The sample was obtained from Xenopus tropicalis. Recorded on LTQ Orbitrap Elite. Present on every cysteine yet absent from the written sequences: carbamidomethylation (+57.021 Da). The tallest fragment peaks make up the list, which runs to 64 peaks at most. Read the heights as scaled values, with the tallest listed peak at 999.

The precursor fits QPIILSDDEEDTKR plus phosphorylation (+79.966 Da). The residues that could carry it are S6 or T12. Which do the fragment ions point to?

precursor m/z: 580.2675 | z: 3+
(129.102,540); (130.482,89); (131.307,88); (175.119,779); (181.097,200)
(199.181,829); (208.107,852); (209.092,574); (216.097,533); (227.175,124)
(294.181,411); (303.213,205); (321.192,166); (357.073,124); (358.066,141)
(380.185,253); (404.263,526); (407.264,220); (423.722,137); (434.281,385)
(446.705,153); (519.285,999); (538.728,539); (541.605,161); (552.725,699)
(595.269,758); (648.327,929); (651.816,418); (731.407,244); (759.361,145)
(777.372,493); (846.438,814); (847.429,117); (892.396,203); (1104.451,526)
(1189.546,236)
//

The site that agrees with y3 at 404.263, y4 at 519.285 and y5 at 648.327 is S6 and not T12. QPIILS(ph)DDEEDTKR, modified at S6.

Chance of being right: 99%
Peak labels:
ion	m/z
y1	175.119
y2	303.213
y3	404.263
y4	519.285
y5	648.327
y6	777.372
y7	892.396
y7^2	446.705
y6-18	759.361
y6-18^2	380.185
y9-98^2	538.728
y10-98	1189.546
y10-98^2	595.269
y11-98^2	651.816
b2-18	208.107
b2-17	209.092
b3-18	321.192
b4-18	434.281
int II-28	199.181
int II	227.175